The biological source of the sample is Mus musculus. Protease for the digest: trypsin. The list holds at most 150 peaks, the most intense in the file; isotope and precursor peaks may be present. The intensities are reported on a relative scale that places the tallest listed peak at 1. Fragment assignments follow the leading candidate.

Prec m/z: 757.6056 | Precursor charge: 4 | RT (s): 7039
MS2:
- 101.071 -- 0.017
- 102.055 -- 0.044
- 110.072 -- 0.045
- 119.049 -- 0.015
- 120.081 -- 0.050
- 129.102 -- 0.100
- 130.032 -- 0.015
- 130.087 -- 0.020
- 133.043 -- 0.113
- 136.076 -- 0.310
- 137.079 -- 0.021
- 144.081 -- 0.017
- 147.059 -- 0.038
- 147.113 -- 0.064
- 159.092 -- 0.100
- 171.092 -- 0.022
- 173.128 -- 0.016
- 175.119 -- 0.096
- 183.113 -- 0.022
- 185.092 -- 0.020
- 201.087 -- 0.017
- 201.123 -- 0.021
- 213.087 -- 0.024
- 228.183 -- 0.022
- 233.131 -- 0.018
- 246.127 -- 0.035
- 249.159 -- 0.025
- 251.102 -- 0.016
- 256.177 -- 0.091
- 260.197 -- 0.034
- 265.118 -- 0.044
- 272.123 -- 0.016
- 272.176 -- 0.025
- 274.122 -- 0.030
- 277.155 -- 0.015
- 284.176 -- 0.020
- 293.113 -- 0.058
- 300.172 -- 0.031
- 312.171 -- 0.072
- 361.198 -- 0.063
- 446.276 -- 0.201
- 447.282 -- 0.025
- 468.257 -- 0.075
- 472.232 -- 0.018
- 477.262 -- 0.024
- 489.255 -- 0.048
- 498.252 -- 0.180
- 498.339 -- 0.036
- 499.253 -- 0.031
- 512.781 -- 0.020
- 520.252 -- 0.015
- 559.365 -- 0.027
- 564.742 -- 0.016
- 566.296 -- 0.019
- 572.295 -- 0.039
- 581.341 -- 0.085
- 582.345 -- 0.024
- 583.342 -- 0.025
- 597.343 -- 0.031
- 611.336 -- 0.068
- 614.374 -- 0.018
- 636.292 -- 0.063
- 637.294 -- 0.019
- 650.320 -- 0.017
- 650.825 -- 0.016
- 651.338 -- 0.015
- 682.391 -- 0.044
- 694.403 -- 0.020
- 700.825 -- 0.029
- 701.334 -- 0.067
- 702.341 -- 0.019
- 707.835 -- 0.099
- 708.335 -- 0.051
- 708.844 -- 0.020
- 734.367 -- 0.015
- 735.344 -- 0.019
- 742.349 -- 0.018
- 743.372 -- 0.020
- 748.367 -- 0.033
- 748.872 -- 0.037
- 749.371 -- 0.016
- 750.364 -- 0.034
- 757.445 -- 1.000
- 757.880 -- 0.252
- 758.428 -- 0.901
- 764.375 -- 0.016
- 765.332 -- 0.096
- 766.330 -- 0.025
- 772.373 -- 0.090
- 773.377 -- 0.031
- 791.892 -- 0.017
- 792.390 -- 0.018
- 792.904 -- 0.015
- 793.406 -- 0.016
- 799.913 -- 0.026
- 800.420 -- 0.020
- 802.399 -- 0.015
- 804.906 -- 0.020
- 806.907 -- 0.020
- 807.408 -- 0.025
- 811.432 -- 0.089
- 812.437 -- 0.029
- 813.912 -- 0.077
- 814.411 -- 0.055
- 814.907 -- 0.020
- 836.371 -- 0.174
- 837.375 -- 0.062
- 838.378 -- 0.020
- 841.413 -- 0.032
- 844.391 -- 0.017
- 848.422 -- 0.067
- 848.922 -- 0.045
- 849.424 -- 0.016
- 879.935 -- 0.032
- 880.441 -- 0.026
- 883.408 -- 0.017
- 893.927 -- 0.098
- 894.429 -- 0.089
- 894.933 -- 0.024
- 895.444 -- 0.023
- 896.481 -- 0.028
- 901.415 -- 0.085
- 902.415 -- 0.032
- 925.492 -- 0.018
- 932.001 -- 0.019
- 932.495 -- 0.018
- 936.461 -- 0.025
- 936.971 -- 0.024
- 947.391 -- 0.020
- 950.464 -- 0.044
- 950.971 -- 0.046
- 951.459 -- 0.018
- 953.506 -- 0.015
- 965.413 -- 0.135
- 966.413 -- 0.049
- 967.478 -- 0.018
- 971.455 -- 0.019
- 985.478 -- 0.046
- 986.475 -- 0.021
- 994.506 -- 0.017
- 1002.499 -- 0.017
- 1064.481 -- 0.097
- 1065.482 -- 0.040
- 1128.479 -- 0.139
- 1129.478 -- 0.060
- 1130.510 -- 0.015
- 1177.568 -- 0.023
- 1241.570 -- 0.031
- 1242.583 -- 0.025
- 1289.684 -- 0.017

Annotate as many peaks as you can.
136.08: Y immonium
836.37: y6
1128.48: y8
965.41: y7
133.04: C(cam) immonium
159.09: W immonium
707.84: b12++
893.93: b15++
1064.48: y8-CH4SO
765.33: y5
175.12: y1
256.18: b2
772.37: y6-CH4SO
811.43: b7
894.43: b15++ isotope
901.42: y7-CH4SO
581.34: b5
813.91: b14++
468.26: b4
701.33: y5-CH4SO
361.20: y2
636.29: y4
837.38: y6 isotope
1129.48: y8 isotope
293.11: YE internal
814.41: b14++ isotope
708.34: b12++ isotope
120.08: b2-NH3++
966.41: y7 isotope
489.26: y3
950.97: b16++ isotope
985.48: b8
950.46: b16++
265.12: YE-CO internal
682.39: b6
102.06: E immonium
1065.48: y8-CH4SO isotope
572.30: y4-CH4SO
748.87: b13-H2O++ isotope
246.13: LC[Carbamidomethyl]-CO internal
748.37: b13-H2O++
902.42: y7-CH4SO isotope
773.38: y6-CH4SO isotope
1241.57: y9
274.12: LC[Carbamidomethyl] internal
812.44: b7 isotope
766.33: y5 isotope
1242.58: y9 isotope
249.16: IY-CO internal
894.93: b15++ 2nd isotope
213.09: PD internal
582.35: b5 isotope
1177.57: y9-CH4SO
228.18: a2
986.48: b8 isotope
137.08: Y immonium isotope
814.91: b14++ 2nd isotope
185.09: PD-CO internal
838.38: y6 2nd isotope
804.91: b14-H2O++
702.34: y5-CH4SO isotope
637.29: y4 isotope
201.09: EA internal
101.07: Q immonium
650.32: b11++
564.74: y8++
272.12: GDV internal
650.83: b11++ isotope
749.37: b13-H2O++ 2nd isotope
277.16: IY internal

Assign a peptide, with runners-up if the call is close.
1. RVPDITEC[Propionamide]KEGDVLC[Carbamidomethyl]IYEAEM[Oxidation]QWR: probable, 90%

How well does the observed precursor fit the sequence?
The calculated value is m/z 757.6057, and the resulting error is -0.1 ppm.

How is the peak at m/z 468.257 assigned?
Peak at m/z 468.257, assigned b4: the first 4 residues (RVPD), charge 1+.

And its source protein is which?
NADH dehydrogenase [ubiquinone] 1 beta subcomplex subunit 10 (Ndufb10, Q9DCS9), residues 70 to 93.

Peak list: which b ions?
b2, b4, b5, b6, b7, b8, b11, b12, b14, b15 and b16.